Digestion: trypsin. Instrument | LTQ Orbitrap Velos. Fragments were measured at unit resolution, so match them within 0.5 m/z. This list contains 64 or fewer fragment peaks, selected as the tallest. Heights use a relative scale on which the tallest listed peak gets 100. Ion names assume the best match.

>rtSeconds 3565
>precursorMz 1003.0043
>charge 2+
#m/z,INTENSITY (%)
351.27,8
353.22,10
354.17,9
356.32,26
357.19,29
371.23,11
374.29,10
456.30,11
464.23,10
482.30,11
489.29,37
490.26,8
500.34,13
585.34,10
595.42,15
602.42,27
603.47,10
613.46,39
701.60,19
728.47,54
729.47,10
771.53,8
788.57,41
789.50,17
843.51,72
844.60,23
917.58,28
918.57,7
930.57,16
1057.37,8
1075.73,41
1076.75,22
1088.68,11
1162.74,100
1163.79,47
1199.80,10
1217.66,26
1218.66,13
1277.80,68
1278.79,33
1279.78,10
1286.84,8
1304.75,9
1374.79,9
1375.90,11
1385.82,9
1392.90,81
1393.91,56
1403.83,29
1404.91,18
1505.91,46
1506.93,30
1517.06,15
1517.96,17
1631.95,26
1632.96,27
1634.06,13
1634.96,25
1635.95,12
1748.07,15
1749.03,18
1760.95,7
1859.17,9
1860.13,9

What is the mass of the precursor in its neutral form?
The m/z less the proton mass (1.00728), all multiplied by 2, is 2003.994 Da.

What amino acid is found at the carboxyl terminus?
Lysine, symbol K.

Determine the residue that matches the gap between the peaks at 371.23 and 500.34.
A gap of 129.11 fits glutamate (E), residue mass 129.04.

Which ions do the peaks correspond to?
353.22 (b3-H2O), 356.32 (y3-H2O), 371.23 (b3), 374.29 (y3), 482.30 (b4-H2O), 489.29 (y4), 490.26 (y4 13C), 500.34 (b4), 595.42 (b5-H2O), 602.42 (y5), 603.47 (y5 13C), 613.46 (b5), 701.60 (y6), 728.47 (b6), 729.47 (b6 13C), 771.53 (y7-NH3), 788.57 (y7), 789.50 (y7 13C), 843.51 (b7), 844.60 (b7 13C), 917.58 (y8), 918.57 (y8 13C), 930.57 (b8), 1075.73 (y10), 1076.75 (y10 13C), 1088.68 (b10), 1162.74 (y11), 1163.79 (y11 13C), 1217.66 (b11), 1218.66 (b11 13C), 1277.80 (y12), 1278.79 (y12 13C), 1286.84 (b12-H2O), 1304.75 (b12), 1374.79 (y13-H2O), 1385.82 (b13-H2O), 1392.90 (y13), 1393.91 (y13 13C), 1403.83 (b13), 1404.91 (b13 13C), 1505.91 (y14), 1506.93 (y14 13C), 1631.95 (b15), 1632.96 (b15 13C), 1634.96 (y15), 1635.95 (y15 13C), 1748.07 (y16), 1749.03 (y16 13C)

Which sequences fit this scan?
KELEIDDSASESVLDQVK
Match probability: 0.99
Lower-ranked matches: none close

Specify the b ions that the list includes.
b3, b4, b5, b6, b7, b8, b10, b11, b12, b13 and b15.

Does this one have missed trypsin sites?
No cut occurred after K1, so the count is 1.